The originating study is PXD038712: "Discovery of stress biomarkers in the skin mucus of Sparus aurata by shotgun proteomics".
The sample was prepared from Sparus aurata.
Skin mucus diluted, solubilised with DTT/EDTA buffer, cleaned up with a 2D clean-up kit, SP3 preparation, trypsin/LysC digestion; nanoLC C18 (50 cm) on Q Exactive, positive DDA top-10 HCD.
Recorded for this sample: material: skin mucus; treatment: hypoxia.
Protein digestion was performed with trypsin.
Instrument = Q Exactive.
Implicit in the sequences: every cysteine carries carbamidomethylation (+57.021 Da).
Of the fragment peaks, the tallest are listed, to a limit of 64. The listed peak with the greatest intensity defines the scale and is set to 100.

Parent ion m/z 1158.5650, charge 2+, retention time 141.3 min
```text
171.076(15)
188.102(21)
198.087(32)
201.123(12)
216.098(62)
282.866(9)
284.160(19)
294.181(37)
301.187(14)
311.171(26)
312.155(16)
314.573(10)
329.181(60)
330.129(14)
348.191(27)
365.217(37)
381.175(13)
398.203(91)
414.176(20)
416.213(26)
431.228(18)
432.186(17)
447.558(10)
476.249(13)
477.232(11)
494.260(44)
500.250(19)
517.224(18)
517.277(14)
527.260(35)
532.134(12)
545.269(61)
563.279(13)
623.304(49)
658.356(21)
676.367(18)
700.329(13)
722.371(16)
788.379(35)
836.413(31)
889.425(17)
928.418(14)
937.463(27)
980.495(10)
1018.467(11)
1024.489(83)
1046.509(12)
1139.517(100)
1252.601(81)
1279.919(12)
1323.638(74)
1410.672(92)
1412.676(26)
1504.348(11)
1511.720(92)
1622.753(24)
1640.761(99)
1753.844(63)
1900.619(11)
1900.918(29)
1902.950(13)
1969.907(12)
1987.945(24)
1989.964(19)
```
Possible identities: {"NTLSFIETSALDSTNVEEAFK": 0.99}
Monoisotopic mass: 2315.1169 Da
Precursor error: -0.6 ppm
Intensity explained: 81%
Bonds covered: 18 of 20
Measured neutral mass: 2315.115 Da
Assignments: 1139.517 y10, 1640.761 y15, 1410.672 y13, 1511.720 y14, 398.203 b4-H2O, 1024.489 y9, 1252.601 y11, 1323.638 y12, 1753.844 y16, 216.098 b2, 545.269 b5-H2O, 329.181 b3, 623.304 y5, 494.260 y4, 365.217 y3, 294.181 y2, 788.379 b7-NH3, 198.087 b2-H2O, 836.413 y7, 1900.918 y17, 348.191 y3-NH3, 937.463 y8, 416.213 b4, 311.171 b3-H2O, 1987.945 y18, 1622.753 y15-H2O, 658.356 b6-H2O, 188.102 a2, 676.367 b6, 889.425 b8-NH3, 722.371 y6, 312.155 b3-NH3, 301.187 a3, 330.129 int EEA, 563.279 b5, 476.249 y4-H2O, 201.123 int LS, 1046.509 b10-H2O, 477.232 y4-NH3